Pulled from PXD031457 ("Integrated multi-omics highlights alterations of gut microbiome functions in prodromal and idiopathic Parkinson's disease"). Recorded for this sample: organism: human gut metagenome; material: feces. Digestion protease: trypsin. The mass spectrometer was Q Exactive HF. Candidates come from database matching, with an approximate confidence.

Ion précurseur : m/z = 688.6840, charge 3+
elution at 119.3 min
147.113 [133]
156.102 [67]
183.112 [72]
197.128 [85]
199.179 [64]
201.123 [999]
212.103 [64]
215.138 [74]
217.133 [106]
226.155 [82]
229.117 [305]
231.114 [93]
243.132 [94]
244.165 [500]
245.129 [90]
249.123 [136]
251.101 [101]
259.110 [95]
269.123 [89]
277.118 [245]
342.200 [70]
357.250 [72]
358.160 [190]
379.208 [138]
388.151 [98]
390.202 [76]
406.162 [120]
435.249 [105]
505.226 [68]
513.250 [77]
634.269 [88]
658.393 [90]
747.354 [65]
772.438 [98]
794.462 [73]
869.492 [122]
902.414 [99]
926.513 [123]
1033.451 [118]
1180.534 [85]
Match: DIEFELLDYGPNGMLLPK 99%
Modified residues: none | Formula: C95H146N20O29S | Precursor error: +0.8 ppm | Matched intensity: 76% | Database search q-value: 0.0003 | Observed mass: 2063.030 Da
Peak assignments: 147.113 -> y1, 201.123 -> a2, 212.103 -> int(PN), 215.138 -> int(IE-CO), 226.155 -> y2-H2O, 229.117 -> b2, 243.132 -> int(IE), 244.165 -> y2, 249.123 -> int(EF-CO), 269.123 -> int(GPN), 277.118 -> int(EF), 342.200 -> int(LLD), 357.250 -> y3, 358.160 -> b3, 388.151 -> int(EFE-H2O), 390.202 -> int(IEF), 406.162 -> int(EFE), 435.249 -> y8²⁺, 505.226 -> b4, 513.250 -> int(PNGML), 634.269 -> b5, 658.393 -> y6, 747.354 -> b6, 772.438 -> y7, 869.492 -> y8, 926.513 -> y9